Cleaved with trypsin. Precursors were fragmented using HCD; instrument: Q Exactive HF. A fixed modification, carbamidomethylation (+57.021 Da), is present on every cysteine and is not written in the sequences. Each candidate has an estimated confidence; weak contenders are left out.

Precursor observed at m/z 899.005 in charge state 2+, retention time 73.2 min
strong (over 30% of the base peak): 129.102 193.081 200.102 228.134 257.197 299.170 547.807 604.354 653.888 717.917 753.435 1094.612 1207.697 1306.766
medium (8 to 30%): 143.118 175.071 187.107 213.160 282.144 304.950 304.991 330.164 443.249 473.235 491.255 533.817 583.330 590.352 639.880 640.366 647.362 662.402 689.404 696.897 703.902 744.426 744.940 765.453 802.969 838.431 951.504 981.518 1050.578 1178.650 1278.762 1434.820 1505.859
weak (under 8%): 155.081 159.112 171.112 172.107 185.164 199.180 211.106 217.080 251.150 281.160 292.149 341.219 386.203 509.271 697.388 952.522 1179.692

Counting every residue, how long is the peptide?
Residues: 18.

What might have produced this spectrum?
{"KKPAGPSVSELIVQAVSS": "high"}

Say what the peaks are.
143.118,internal AV-CO
155.081,internal GP
159.112,internal SV-CO
171.112,internal AV
172.107,internal QA-CO
175.071,y2-H2O
185.164,internal IV-CO
187.107,internal SV
193.081,y2
200.102,internal QA
213.160,internal IV
217.080,internal SE
228.134,internal VQ
257.197,b2
292.149,y3
299.170,internal VQA
330.164,internal SEL
341.219,internal IVQ
386.203,internal QAVS
443.249,internal SELI
473.235,y5-H2O
509.271,internal PAGPSV
547.807,b11^2+
604.354,b12^2+
653.888,b13^2+
717.917,b14^2+
744.426,b15-H2O^2+
753.435,b15^2+
765.453,b8
802.969,b16^2+
1094.612,b11
1207.697,b12
1306.766,b13
1434.820,b14
1505.859,b15